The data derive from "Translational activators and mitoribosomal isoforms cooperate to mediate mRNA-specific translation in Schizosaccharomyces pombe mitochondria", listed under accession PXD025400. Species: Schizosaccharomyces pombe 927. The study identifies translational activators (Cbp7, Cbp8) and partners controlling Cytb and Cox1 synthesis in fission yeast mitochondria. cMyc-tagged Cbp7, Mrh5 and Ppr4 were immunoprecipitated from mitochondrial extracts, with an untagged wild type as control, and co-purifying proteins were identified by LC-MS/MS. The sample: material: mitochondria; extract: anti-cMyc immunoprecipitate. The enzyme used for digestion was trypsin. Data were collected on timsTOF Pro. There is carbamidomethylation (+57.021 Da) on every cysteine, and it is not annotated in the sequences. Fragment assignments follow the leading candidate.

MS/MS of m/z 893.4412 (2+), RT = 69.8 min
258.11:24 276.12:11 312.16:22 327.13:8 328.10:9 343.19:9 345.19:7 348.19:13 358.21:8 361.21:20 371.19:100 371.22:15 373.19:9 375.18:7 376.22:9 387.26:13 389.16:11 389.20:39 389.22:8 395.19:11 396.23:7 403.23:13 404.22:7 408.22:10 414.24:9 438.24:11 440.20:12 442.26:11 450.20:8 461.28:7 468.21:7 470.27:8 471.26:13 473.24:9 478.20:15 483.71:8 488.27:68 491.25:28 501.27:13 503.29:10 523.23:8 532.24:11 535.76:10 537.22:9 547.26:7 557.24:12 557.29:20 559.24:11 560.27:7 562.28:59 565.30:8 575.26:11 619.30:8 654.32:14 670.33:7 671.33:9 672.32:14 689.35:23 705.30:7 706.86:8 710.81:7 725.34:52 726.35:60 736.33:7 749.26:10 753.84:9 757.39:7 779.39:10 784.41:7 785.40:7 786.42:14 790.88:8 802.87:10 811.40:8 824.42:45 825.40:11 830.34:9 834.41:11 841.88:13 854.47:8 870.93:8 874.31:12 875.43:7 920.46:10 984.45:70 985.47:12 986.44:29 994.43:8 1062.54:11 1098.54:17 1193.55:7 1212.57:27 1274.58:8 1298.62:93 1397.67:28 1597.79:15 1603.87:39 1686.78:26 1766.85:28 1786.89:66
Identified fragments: 376.22 -> y3, 491.25 -> y4, 562.28 -> y5, 725.34 -> y6, 824.42 -> y7, 984.45 -> y8, 1298.62 -> y11, 1397.67 -> y12, 1597.79 -> y14, 276.12 -> b3, 389.20 -> b4, 488.27 -> b5, 689.35 -> b7, 358.21 -> y3-H2O, 473.24 -> y4-H2O, 483.71 -> y8-H2O^2, 1193.55 -> y10-H2O, 790.88 -> y14-NH3^2, 834.41 -> y15-NH3^2, 258.11 -> b3-H2O, 371.19 -> b4-H2O, 470.27 -> b5-H2O, 557.29 -> b6-H2O, 671.33 -> b7-H2O, 672.32 -> b7-NH3, 784.41 -> b8-H2O, 785.40 -> b8-NH3, 361.21 -> a4, 373.19 -> internal ICV, 414.24 -> internal LVSN, 478.20 -> internal YADQ
Top hit: TSSLVSNICVYADQTK (0.99)
Modifications: only the fixed ones | Formula: C75H124N20O28S | Error: +3.6 ppm | Explained intensity: 48% | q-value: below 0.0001 | Species: Schizosaccharomyces pombe | Precursor neutral mass: 1784.868 Da | Order taken from the database: T1-S2, S6-N7, Q14-K16